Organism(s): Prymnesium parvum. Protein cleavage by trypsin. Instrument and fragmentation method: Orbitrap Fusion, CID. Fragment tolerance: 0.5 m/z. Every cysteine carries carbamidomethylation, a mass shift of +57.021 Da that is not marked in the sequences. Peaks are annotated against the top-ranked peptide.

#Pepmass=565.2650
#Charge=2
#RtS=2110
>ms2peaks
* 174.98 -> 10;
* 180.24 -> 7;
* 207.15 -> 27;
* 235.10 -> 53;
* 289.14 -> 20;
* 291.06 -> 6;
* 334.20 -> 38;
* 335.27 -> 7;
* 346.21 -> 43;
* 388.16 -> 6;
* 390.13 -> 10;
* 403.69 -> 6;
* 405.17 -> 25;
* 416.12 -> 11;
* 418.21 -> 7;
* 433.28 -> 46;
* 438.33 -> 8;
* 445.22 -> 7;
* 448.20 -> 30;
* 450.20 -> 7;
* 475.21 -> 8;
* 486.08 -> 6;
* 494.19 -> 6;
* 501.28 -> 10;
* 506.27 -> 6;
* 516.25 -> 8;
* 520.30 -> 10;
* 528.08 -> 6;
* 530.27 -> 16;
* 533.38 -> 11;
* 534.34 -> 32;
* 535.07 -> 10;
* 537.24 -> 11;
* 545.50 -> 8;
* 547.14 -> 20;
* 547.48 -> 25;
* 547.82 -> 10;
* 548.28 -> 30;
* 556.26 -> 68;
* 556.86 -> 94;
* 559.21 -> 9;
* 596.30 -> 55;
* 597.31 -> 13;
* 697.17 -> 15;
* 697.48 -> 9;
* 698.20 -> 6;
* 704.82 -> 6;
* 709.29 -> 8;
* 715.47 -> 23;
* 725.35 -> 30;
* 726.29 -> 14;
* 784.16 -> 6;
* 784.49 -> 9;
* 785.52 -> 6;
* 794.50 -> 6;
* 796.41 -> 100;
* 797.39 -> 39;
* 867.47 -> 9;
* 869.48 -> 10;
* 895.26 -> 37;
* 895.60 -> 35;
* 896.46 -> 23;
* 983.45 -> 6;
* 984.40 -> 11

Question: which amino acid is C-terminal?
Arginine (R).

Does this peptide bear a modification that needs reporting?
Negative.

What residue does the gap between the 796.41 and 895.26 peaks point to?
The residue mass of valine (V) is 99.07, which matches the gap of 98.85.

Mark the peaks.
y7+ 796.41
p-H2O++ 556.26
y5+ 596.30
b2+ 235.10
y4+ 433.28
y3+ 346.21
y7+ iso1 797.39
b3+ 334.20
y8+ 895.26
b5+ 534.34
y8++ 448.20
y6+ 725.35
a2+ 207.15
b4+ 405.17
y2+ 289.14
y6+ iso1 726.29
y5+ iso1 597.31
y4-NH3+ 416.12
b6+ 697.48
b7+ 784.49
b5-H2O+ 516.25
a5+ 506.27
b4-NH3+ 388.16

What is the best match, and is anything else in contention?
AYVAEYSGNR
Assignment confidence: 99%
Other possibilities: none found

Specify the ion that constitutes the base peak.
The peak at m/z 796.41 is y7+: the last 7 residues (AEYSGNR), charge 1+.

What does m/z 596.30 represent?
Peak m/z 596.30 -> y5+: the last 5 residues (YSGNR), charge 1+.